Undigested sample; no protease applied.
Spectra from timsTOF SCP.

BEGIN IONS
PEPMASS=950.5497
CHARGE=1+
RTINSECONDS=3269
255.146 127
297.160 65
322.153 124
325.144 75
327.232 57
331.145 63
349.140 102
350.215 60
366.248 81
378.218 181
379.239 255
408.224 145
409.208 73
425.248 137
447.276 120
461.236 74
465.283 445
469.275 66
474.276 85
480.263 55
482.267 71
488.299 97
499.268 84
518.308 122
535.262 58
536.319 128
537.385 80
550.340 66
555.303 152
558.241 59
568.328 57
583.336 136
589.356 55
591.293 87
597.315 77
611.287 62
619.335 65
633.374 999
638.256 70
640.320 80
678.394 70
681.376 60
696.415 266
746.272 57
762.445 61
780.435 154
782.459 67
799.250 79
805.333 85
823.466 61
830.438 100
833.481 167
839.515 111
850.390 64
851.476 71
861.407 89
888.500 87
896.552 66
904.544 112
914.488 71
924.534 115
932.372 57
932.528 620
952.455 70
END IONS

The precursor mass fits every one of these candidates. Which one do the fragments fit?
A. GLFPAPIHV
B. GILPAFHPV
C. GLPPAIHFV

Candidate A: GLFPAPIHV. Count of matched b and y ions: 8 for A, 3 for B and 2 for C.

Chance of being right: 99%
Matched peaks: 255.146 is y2, 465.283 is y4, 536.319 is y5, 633.374 is y6, 780.435 is y7, 583.336 is b6, 696.415 is b7, 833.481 is b8, 350.215 is y3-18, 447.276 is y4-18, 678.394 is b7-18, 932.528 is precursor-18, 379.239 is PAPI internal